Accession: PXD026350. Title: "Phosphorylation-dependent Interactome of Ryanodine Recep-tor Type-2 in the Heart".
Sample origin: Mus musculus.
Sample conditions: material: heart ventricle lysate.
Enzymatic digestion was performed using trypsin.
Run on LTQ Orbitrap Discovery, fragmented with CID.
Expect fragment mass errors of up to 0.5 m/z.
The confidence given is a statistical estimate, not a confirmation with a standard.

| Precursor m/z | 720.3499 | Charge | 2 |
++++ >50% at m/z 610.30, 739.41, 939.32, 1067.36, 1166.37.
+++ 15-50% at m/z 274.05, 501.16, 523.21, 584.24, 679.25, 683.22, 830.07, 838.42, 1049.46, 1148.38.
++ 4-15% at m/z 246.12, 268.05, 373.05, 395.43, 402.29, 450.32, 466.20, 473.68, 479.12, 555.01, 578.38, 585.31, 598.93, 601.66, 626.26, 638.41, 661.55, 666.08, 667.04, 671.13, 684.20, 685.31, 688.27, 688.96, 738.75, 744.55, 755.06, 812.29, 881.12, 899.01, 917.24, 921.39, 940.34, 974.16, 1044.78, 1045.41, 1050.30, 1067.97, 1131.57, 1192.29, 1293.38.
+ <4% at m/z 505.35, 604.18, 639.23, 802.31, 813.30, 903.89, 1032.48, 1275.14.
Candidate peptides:
1) VC(+71.04)VQTVESGAM(+15.99)TK (90%)
Mods: propionamide on C2 and oxidation on M11
Molecular formula: C58H102N16O22S2
Monoisotopic mass: 1438.6796 Da
Precursor error: +3.9 ppm
Matched intensity: 74%
Bonds covered: 12 of 12
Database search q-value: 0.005
From protein: Isocitrate dehydrogenase [NADP], mitochondrial (Idh2, P54071)
Location: 401-413
Taxon: Mus musculus
Neutral mass: 1438.685 Da
Residues whose order the peaks leave open: none
What each peak is: 739.41: y7+; 1166.37: y11+; 1067.36: y10+; 939.32: y9+; 610.30: y6+; 838.42: y8+; 683.22: b6-H2O+; 1148.38: y11-H2O+; 523.21: y5+; 1049.46: y10-H2O+; 501.16: b4+; 584.24: b5-H2O+; 274.05: b2+; 1192.29: b11+; 1045.41: b10+; 466.20: y4+; 671.13: y12++; 921.39: y9-H2O+; 917.24: b8+; 684.20: b6-H2O+ iso1; 812.29: b7-H2O+; 246.12: a2+; 373.05: b3+; 1293.38: b12+; 940.34: y9+ iso1; 802.31: a7+